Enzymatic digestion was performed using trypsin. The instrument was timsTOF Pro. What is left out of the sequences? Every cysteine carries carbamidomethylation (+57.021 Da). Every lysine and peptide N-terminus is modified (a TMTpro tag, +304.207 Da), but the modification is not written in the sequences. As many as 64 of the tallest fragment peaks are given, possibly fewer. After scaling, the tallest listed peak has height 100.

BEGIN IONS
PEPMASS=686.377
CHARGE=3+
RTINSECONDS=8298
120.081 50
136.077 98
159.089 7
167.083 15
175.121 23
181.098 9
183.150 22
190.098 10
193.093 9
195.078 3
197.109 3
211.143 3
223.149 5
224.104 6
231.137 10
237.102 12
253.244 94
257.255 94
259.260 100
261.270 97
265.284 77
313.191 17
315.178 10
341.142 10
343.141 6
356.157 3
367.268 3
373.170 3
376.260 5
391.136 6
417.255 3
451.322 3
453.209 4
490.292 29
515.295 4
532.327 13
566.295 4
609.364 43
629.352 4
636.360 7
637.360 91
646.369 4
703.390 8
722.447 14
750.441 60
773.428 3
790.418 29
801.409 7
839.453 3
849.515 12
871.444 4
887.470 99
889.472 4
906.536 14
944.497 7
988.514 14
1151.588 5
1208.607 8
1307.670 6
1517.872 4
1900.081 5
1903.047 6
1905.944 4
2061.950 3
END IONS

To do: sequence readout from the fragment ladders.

At charge 3+, a precursor m/z of 686.377 gives a neutral mass of 2056.109 Da.

From the C-terminus, the y series, with water plus one proton (19.018) as its origin:
y1 175.121: +156.103 = R
y? 532.327: +357.206 = a gap, not read here
y? 646.369: +114.042 = N
y? 703.390: +57.021 = G
y? 790.418: +87.028 = S
y? 887.470: +97.052 = P
y? 988.514: +101.044 = T
y? 1151.588: +163.074 = Y
y? 1208.607: +57.019 = G
y? 1307.670: +99.063 = V
Gap between the last y ion and the whole peptide (MH+): 749.45 = a gap, not read here

b series, read from the N-terminus, beginning at a proton (1.007):
b? 490.292: +489.285 = possibly A + N, or G + Q, after taking off the terminal +304.21 (order not shown)
b? 637.360: +147.068 = F
b? 750.441: +113.081 = L/I
b? 849.515: +99.074 = V
b? 906.536: +57.021 = G

These singly charged ions give only part of the sequence: {489.285}FLVGYTPSGN{357.206}R. Each L may be isoleucine.

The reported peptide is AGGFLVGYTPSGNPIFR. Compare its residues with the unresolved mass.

489.285 = (tmtpro)-AGG (calculated 489.287)
357.206 = PIF (calculated 357.205)
Total: 2056.107 Da calculated, 2056.109 Da from the precursor.

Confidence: very high, 99%
Peak assignments:
m/z 120.08: Imm-F
m/z 136.08: Imm-Y
m/z 175.12: y1+
m/z 183.15: internal PI-CO
m/z 211.14: internal PI
m/z 315.18: y5-NH3++
m/z 356.16: internal PSGN
m/z 453.21: internal PSGNP
m/z 490.29: b3+
m/z 515.30: y4-NH3+
m/z 532.33: y4+
m/z 566.30: internal PSGNPI
m/z 609.36: a4+
m/z 629.35: y5-NH3+
m/z 637.36: b4+
m/z 646.37: y5+
m/z 703.39: y6+
m/z 722.45: a5+
m/z 750.44: b5+
m/z 790.42: y7+
m/z 849.52: b6+
m/z 887.47: y8+
m/z 906.54: b7+
m/z 988.51: y9+
m/z 1151.59: y10+
m/z 1208.61: y11+
m/z 1307.67: y12+